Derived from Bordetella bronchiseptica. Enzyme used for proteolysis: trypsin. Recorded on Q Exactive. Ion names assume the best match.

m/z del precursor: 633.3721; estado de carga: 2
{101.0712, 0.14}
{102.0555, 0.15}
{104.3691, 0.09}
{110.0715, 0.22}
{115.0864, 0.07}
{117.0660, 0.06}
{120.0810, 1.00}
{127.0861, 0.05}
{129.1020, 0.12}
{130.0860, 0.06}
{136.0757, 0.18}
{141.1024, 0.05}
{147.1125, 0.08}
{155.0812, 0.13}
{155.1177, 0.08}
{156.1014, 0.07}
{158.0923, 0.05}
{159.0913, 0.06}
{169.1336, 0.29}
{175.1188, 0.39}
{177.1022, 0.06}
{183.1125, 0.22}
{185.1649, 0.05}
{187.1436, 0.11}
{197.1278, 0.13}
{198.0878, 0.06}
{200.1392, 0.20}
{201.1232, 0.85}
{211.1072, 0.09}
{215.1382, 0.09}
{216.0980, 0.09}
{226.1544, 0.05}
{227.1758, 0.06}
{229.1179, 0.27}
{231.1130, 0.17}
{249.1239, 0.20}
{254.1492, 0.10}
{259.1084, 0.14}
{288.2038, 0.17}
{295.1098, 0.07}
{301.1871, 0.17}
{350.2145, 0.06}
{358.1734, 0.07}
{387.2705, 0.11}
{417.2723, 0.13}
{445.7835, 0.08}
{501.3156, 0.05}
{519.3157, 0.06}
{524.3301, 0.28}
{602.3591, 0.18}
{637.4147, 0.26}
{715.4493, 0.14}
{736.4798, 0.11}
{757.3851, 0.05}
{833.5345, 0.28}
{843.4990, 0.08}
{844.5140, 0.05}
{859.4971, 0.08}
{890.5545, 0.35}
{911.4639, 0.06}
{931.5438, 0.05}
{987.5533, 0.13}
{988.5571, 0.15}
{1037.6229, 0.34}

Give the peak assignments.
102.0555 (a1), 110.0715 (imm H), 120.0810 (imm F), 127.0861 (internal-GP-CO), 155.0812 (internal-GP), 158.0923 (y1-NH3), 169.1336 (internal-PV-CO), 175.1188 (y1), 197.1278 (internal-PV), 201.1232 (a2), 211.1072 (b2-H2O), 229.1179 (b2), 254.1492 (internal-GPV), 288.2038 (y2), 358.1734 (b3-H2O), 387.2705 (y3), 417.2723 (y7^2), 445.7835 (y8^2), 519.3157 (y9^2), 524.3301 (y4), 637.4147 (y5), 736.4798 (y6), 833.5345 (y7), 890.5545 (y8), 1037.6229 (y9)

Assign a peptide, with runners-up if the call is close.
EVFGPVLHVLR (confident)